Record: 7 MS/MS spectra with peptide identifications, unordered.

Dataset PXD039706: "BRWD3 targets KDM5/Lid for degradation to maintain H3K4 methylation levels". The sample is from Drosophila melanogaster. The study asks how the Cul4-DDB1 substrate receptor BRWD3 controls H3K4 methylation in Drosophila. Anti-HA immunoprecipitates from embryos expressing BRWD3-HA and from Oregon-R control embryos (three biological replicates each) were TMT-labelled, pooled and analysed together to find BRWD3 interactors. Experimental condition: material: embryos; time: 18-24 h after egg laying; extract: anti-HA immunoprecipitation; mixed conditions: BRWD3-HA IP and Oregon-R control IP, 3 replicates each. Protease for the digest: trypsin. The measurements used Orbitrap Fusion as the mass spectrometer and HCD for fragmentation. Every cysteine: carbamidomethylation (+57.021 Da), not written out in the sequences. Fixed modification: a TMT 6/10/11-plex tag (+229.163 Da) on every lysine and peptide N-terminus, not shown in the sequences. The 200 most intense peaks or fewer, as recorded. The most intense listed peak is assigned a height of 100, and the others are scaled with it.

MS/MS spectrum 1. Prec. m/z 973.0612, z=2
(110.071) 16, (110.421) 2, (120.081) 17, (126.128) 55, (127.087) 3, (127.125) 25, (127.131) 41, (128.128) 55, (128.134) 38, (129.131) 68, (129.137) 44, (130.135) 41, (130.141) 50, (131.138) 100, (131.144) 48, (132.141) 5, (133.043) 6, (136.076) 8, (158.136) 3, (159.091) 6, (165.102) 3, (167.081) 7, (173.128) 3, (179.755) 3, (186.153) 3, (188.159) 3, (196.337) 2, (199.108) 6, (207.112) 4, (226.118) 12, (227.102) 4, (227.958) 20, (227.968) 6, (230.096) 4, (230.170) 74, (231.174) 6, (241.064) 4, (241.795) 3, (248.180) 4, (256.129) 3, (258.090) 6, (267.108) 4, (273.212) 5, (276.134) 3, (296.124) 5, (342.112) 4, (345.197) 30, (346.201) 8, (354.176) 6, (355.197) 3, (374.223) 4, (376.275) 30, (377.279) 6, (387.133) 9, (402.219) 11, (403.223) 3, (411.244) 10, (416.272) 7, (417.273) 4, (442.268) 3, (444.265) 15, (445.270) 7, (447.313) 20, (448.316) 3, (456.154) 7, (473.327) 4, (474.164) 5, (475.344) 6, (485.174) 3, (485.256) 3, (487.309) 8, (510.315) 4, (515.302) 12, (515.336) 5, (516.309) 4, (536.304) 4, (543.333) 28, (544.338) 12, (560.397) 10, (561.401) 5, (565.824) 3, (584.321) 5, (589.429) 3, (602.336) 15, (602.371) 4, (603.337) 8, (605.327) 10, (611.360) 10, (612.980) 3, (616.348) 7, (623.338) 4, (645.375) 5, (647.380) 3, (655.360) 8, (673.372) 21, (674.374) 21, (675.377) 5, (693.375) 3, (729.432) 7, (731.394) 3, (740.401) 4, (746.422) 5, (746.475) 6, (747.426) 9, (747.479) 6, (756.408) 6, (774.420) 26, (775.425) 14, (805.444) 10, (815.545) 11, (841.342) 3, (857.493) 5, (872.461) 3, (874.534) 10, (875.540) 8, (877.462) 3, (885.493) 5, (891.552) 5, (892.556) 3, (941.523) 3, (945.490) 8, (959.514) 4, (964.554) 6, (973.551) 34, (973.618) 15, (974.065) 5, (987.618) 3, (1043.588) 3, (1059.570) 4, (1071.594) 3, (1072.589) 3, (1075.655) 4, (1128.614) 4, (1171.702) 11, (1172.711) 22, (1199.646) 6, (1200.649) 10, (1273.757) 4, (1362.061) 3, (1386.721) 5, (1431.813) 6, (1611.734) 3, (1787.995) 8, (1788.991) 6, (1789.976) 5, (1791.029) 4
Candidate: DGLSATPSIGAWLAK (0.99)
Fragment matches: 126.128 = tag reporter; 127.125 = tag reporter; 127.131 = tag reporter; 128.128 = tag reporter; 128.134 = tag reporter; 129.131 = tag reporter; 129.137 = tag reporter; 130.135 = tag reporter; 130.141 = tag reporter; 131.138 = tag reporter; 131.144 = tag reporter; 132.141 = tag reporter isotope; 159.091 = immonium W; 230.170 = whole tag; 231.174 = whole tag isotope; 345.197 = b1; 346.201 = b1 isotope; 355.197 = internal PSIG; 374.223 = a2; 376.275 = y1; 377.279 = y1 isotope; 402.219 = b2; 403.223 = b2 isotope; 447.313 = y2; 448.316 = y2 isotope; 487.309 = a3; 515.302 = b3; 516.309 = b3 isotope; 560.397 = y3; 561.401 = y3 isotope; 584.321 = b4-H2O; 602.336 = b4; 603.337 = b4 isotope; 645.375 = a5; 655.360 = b5-H2O; 673.372 = b5; 746.422 = a6; 746.475 = y4; 747.479 = y4 isotope; 756.408 = b6-H2O; 774.420 = b6; 775.425 = b6 isotope; 874.534 = y6; 875.540 = y6 isotope; 964.554 = precursor-NH3++; 987.618 = y7; 1043.588 = a9; 1071.594 = b9; 1072.589 = b9 isotope; 1128.614 = b10; 1171.702 = y9; 1199.646 = b11

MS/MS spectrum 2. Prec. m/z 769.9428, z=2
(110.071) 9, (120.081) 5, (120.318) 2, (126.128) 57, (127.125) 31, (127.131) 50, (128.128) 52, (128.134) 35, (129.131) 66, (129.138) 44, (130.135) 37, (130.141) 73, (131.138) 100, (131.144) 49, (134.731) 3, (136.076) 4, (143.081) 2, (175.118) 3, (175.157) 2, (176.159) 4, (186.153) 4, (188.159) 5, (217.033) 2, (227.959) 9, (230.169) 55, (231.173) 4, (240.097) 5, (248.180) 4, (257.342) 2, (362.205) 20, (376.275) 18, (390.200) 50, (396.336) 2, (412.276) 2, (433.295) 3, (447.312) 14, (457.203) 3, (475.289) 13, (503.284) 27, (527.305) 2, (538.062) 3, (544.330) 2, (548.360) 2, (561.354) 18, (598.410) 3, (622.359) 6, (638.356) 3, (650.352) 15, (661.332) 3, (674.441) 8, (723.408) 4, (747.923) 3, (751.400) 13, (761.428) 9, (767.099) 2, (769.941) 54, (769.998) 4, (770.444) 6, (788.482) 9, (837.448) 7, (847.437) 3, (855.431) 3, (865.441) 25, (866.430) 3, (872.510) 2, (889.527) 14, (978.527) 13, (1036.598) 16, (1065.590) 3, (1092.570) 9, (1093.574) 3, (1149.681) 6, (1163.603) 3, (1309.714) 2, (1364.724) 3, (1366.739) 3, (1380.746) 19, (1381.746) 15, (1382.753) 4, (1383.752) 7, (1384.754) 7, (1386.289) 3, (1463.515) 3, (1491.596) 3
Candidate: CIFTNINAK (0.99)
Fragment matches: 120.081 = immonium F; 126.128 = tag reporter; 127.125 = tag reporter; 127.131 = tag reporter; 128.128 = tag reporter; 128.134 = tag reporter; 129.131 = tag reporter; 129.138 = tag reporter; 130.135 = tag reporter; 130.141 = tag reporter; 131.138 = tag reporter; 131.144 = tag reporter; 230.169 = whole tag; 231.173 = whole tag isotope; 362.205 = a1; 376.275 = y1; 390.200 = b1; 447.312 = y2; 475.289 = a2; 503.284 = b2; 544.330 = y3-NH3; 561.354 = y3; 622.359 = a3; 650.352 = b3; 674.441 = y4; 723.408 = a4; 751.400 = b4; 761.428 = precursor-NH3++; 769.941 = precursor++; 770.444 = precursor++ isotope; 788.482 = y5; 837.448 = a5; 847.437 = b5-H2O; 865.441 = b5; 872.510 = y6-NH3; 889.527 = y6; 978.527 = b6; 1036.598 = y7; 1092.570 = b7; 1093.574 = b7 isotope; 1149.681 = y8; 1163.603 = b8

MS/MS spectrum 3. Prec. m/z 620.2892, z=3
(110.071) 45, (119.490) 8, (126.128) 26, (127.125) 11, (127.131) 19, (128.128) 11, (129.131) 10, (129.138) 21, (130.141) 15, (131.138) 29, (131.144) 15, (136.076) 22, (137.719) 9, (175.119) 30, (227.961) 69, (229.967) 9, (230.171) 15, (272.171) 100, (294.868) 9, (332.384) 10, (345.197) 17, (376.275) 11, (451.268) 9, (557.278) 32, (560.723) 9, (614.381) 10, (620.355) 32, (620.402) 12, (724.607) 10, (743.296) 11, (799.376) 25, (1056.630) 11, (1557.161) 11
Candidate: DPDQNYHTGNTDPR (0.90)
Fragment matches: 110.071 = immonium H; 126.128 = tag reporter; 127.125 = tag reporter; 127.131 = tag reporter; 128.128 = tag reporter; 129.131 = tag reporter; 129.138 = tag reporter; 130.141 = tag reporter; 131.138 = tag reporter; 131.144 = tag reporter; 136.076 = immonium Y; 175.119 = y1; 230.171 = whole tag; 272.171 = y2; 345.197 = b1; 557.278 = b3; 799.376 = b5

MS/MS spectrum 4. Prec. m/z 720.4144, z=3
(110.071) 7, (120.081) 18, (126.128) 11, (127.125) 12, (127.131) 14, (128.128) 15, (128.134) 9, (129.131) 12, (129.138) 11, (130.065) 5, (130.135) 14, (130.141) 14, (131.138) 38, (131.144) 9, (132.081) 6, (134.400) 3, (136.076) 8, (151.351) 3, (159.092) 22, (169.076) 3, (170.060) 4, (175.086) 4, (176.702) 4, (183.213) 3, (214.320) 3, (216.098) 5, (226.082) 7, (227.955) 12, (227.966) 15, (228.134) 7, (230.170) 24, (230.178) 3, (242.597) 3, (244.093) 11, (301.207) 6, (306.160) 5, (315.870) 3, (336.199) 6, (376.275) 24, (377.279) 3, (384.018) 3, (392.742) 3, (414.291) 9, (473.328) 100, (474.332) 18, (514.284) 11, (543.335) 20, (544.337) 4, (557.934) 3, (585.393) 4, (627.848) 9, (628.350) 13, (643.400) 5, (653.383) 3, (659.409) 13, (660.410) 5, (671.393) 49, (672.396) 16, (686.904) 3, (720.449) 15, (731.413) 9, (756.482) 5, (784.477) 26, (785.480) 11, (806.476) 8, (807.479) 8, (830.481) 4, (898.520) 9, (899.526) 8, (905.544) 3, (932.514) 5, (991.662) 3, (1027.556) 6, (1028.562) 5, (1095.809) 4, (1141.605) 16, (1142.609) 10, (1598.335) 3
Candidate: AIEQINENLVFWPK (0.99)
Fragment matches: 120.081 = immonium F; 126.128 = tag reporter; 127.125 = tag reporter; 127.131 = tag reporter; 128.128 = tag reporter; 128.134 = tag reporter; 129.131 = tag reporter; 129.138 = tag reporter; 130.135 = tag reporter; 130.141 = tag reporter; 131.138 = tag reporter; 131.144 = tag reporter; 159.092 = immonium W; 216.098 = internal NE-CO; 226.082 = internal NE-H2O; 228.134 = internal IN; 230.170 = whole tag; 244.093 = internal NE; 301.207 = b1; 376.275 = y1; 377.279 = y1 isotope; 414.291 = b2; 473.328 = y2; 474.332 = y2 isotope; 543.335 = b3; 544.337 = b3 isotope; 643.400 = a4; 653.383 = b4-H2O; 659.409 = y3; 660.410 = y3 isotope; 671.393 = b4; 672.396 = b4 isotope; 756.482 = a5; 784.477 = b5; 785.480 = b5 isotope; 806.476 = y4; 807.479 = y4 isotope; 898.520 = b6; 899.526 = b6 isotope; 905.544 = y5; 1027.556 = b7; 1028.562 = b7 isotope; 1141.605 = b8; 1142.609 = b8 isotope

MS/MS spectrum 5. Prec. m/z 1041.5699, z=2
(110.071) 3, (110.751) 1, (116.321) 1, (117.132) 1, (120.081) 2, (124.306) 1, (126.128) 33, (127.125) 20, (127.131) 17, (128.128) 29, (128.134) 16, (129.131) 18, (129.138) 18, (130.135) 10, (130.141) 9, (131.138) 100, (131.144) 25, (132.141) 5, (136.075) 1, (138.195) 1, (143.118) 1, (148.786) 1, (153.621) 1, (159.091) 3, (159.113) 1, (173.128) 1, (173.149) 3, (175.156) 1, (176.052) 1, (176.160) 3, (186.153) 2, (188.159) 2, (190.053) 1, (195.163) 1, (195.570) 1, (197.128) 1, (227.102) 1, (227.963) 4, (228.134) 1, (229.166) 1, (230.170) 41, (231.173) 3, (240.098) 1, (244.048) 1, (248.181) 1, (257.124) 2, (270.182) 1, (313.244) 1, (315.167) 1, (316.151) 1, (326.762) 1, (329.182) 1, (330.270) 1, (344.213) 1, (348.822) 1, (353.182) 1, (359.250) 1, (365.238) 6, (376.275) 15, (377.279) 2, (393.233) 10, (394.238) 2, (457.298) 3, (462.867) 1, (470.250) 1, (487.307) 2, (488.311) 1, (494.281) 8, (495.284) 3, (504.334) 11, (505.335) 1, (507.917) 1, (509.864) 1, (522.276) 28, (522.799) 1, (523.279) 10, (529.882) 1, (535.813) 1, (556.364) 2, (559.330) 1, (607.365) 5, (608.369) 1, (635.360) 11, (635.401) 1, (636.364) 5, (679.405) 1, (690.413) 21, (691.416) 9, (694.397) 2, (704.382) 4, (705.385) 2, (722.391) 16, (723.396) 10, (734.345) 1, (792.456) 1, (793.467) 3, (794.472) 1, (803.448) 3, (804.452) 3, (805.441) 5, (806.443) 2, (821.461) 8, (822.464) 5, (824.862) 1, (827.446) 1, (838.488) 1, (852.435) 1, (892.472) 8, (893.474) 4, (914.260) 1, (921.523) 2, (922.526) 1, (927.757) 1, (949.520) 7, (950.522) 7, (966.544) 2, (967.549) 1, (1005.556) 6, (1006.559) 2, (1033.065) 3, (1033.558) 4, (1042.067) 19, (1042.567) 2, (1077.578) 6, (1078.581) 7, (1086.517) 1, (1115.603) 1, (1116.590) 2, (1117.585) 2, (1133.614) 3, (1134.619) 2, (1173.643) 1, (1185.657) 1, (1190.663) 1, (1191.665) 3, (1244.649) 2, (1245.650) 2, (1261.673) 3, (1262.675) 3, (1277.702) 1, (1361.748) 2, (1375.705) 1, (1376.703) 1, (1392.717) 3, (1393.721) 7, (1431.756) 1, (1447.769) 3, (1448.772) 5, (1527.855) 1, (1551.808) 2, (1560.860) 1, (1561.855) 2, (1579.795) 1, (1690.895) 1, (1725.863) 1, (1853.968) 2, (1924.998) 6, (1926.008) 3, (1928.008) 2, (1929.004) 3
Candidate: YEISVQQLSDWQK (0.99)
Fragment matches: 126.128 = tag reporter; 127.125 = tag reporter; 127.131 = tag reporter; 128.128 = tag reporter; 128.134 = tag reporter; 129.131 = tag reporter; 129.138 = tag reporter; 130.135 = tag reporter; 130.141 = tag reporter; 131.138 = tag reporter; 131.144 = tag reporter; 132.141 = tag reporter isotope; 136.075 = immonium Y; 159.091 = immonium W; 228.134 = internal VQ; 230.170 = whole tag; 231.173 = whole tag isotope; 257.124 = internal QQ; 315.167 = internal SVQ; 316.151 = internal LSD; 329.182 = internal QLS; 359.250 = y1-NH3; 365.238 = a1; 376.275 = y1; 377.279 = y1 isotope; 393.233 = b1; 394.238 = b1 isotope; 487.307 = y2-NH3; 488.311 = y2-NH3 isotope; 494.281 = a2; 495.284 = a2 isotope; 504.334 = y2; 505.335 = y2 isotope; 522.276 = b2; 523.279 = b2 isotope; 607.365 = a3; 608.369 = a3 isotope; 635.360 = b3; 636.364 = b3 isotope; 690.413 = y3; 691.416 = y3 isotope; 694.397 = a4; 704.382 = b4-H2O; 705.385 = b4-H2O isotope; 722.391 = b4; 723.396 = b4 isotope; 793.467 = a5; 794.472 = a5 isotope; 803.448 = b5-H2O; 804.452 = b5-H2O isotope; 805.441 = y4; 806.443 = y4 isotope; 821.461 = b5; 822.464 = b5 isotope; 892.472 = y5; 893.474 = y5 isotope; 921.523 = a6; 922.526 = a6 isotope; 949.520 = b6; 950.522 = b6 isotope; 1005.556 = y6; 1006.559 = y6 isotope; 1077.578 = b7; 1078.581 = b7 isotope; 1115.603 = y7-H2O; 1116.590 = y7-NH3; 1117.585 = y7-NH3 isotope; 1133.614 = y7; 1134.619 = y7 isotope; 1173.643 = b8-NH3; 1190.663 = b8; 1244.649 = y8-NH3; 1245.650 = y8-NH3 isotope; 1261.673 = y8; 1262.675 = y8 isotope; 1277.702 = b9; 1375.705 = b10-NH3; 1376.703 = b10-NH3 isotope; 1392.717 = b10; 1447.769 = y10; 1448.772 = y10 isotope; 1560.860 = y11

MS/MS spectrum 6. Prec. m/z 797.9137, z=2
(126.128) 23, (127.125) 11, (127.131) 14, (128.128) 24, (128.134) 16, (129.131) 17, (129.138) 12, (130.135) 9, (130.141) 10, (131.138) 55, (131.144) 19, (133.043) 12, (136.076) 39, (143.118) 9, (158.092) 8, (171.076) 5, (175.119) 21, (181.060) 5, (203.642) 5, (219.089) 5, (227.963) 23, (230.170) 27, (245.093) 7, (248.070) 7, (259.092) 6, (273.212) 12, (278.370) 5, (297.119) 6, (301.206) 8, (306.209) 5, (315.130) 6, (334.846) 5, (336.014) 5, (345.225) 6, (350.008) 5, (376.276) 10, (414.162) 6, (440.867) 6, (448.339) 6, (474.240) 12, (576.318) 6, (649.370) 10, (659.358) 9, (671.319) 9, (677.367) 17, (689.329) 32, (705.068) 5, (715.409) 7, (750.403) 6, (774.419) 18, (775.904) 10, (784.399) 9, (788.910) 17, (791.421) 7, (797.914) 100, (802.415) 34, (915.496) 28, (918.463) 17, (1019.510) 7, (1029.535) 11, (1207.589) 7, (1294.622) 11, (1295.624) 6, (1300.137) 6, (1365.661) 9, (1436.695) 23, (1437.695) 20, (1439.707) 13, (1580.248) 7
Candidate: ASTSTPVGGASTSSR (0.90)
Fragment matches: 126.128 = tag reporter; 127.125 = tag reporter; 127.131 = tag reporter; 128.128 = tag reporter; 128.134 = tag reporter; 129.131 = tag reporter; 129.138 = tag reporter; 130.135 = tag reporter; 130.141 = tag reporter; 131.138 = tag reporter; 131.144 = tag reporter; 158.092 = y1-NH3; 175.119 = y1; 230.170 = whole tag; 273.212 = a1; 301.206 = b1; 576.318 = b4; 649.370 = a5; 659.358 = b5-H2O; 677.367 = b5; 774.419 = b6; 788.910 = precursor-H2O++; 797.914 = precursor++; 918.463 = y10; 1019.510 = y11; 1207.589 = y13; 1294.622 = y14; 1295.624 = y14 isotope

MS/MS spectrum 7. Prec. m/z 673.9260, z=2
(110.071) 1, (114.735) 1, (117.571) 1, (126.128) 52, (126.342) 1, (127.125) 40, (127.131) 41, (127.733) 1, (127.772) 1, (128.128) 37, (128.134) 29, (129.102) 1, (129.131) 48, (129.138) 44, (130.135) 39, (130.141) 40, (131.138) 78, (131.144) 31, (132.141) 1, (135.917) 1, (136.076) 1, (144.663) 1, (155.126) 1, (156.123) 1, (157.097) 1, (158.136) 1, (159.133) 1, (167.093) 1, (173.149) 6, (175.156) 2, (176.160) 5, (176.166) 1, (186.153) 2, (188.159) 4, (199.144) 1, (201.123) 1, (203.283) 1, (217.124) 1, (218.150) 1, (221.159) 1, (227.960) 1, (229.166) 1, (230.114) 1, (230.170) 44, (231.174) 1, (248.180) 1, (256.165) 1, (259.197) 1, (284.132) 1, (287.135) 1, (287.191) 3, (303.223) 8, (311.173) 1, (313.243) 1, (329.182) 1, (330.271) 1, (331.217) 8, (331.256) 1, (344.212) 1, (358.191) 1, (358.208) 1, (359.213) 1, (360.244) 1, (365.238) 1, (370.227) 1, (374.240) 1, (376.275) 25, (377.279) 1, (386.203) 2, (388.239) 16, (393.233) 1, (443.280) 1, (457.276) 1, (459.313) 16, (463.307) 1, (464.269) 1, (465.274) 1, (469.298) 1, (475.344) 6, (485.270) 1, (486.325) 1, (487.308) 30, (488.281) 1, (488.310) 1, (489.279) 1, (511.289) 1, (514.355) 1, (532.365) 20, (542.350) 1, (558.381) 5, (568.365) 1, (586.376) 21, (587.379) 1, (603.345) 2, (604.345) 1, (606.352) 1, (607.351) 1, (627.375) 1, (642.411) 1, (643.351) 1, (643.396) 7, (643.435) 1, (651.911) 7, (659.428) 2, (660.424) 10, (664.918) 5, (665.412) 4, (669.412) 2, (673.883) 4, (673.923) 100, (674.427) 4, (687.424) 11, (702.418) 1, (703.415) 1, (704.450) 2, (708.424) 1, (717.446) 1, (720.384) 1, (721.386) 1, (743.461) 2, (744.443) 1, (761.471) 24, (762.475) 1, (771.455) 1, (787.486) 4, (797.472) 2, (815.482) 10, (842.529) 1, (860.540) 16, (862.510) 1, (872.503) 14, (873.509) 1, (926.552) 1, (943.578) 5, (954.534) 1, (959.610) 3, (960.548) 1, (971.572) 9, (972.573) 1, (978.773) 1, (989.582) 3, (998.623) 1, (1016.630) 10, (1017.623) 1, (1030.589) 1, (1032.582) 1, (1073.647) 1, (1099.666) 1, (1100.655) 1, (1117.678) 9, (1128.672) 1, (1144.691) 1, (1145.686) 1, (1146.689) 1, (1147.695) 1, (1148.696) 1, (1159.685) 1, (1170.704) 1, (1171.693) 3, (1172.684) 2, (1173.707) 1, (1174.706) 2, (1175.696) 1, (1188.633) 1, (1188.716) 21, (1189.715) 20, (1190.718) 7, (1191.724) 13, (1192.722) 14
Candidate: TGVVTQGVK (0.99)
Fragment matches: 126.128 = tag reporter; 127.125 = tag reporter; 127.131 = tag reporter; 128.128 = tag reporter; 128.134 = tag reporter; 129.102 = internal GV-CO; 129.131 = tag reporter; 129.138 = tag reporter; 130.135 = tag reporter; 130.141 = tag reporter; 131.138 = tag reporter; 131.144 = tag reporter; 132.141 = tag reporter isotope; 157.097 = internal GV; 199.144 = internal VV; 201.123 = internal VT; 230.114 = internal TQ; 230.170 = whole tag; 231.174 = whole tag isotope; 256.165 = internal GVV; 287.135 = internal TQG; 303.223 = a1; 311.173 = internal VTQ-H2O; 329.182 = internal VTQ; 331.217 = b1; 360.244 = a2; 370.227 = b2-H2O; 376.275 = y1; 377.279 = y1 isotope; 386.203 = internal VTQG; 388.239 = b2; 459.313 = a3; 469.298 = b3-H2O; 475.344 = y2; 487.308 = b3; 488.310 = b3 isotope; 514.355 = y3-H2O; 532.365 = y3; 558.381 = a4; 568.365 = b4-H2O; 586.376 = b4; 587.379 = b4 isotope; 642.411 = y4-H2O; 643.396 = y4-NH3; 659.428 = a5; 660.424 = y4; 664.918 = precursor-H2O++; 665.412 = precursor-NH3++; 669.412 = b5-H2O; 673.923 = precursor++; 674.427 = precursor++ isotope; 687.424 = b5; 743.461 = y5-H2O; 744.443 = y5-NH3; 761.471 = y5; 762.475 = y5 isotope; 787.486 = a6; 797.472 = b6-H2O; 815.482 = b6; 842.529 = y6-H2O; 860.540 = y6; 872.503 = b7; 873.509 = b7 isotope; 943.578 = a8; 959.610 = y7; 971.572 = b8; 972.573 = b8 isotope; 998.623 = y8-H2O; 1016.630 = y8